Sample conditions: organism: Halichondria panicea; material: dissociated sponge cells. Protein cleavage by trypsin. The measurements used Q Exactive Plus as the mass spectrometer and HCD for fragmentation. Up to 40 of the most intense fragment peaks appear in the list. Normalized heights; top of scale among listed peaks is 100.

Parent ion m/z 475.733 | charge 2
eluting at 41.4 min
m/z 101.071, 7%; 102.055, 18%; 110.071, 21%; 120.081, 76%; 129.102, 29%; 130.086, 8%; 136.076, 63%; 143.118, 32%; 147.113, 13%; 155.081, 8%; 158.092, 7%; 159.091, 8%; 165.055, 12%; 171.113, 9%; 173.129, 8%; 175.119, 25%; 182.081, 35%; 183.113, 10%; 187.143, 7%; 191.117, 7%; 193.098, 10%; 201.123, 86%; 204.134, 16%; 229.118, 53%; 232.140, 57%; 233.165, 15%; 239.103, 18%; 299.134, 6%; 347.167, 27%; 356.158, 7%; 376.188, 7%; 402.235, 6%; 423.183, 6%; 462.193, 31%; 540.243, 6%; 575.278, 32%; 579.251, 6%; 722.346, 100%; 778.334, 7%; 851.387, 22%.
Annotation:
* 175.12 = y1+
* 232.14 = y2+
* 347.17 = y3+
* 462.19 = y4+
* 575.28 = y5+
* 722.35 = y6+
* 851.39 = y7+
* 229.12 = b2+
* 376.19 = b3+
* 158.09 = y1-NH3+
* 201.12 = a2+
* 102.06 = immonium E
* 120.08 = immonium F
ID: VEFLDDGR [0.99]
Modifications: none; Calculated monoisotopic mass: 949.4505 Da; Explained intensity: 59%; Cleavages seen: 7 of 7; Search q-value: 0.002; Residues whose order the peaks leave open: none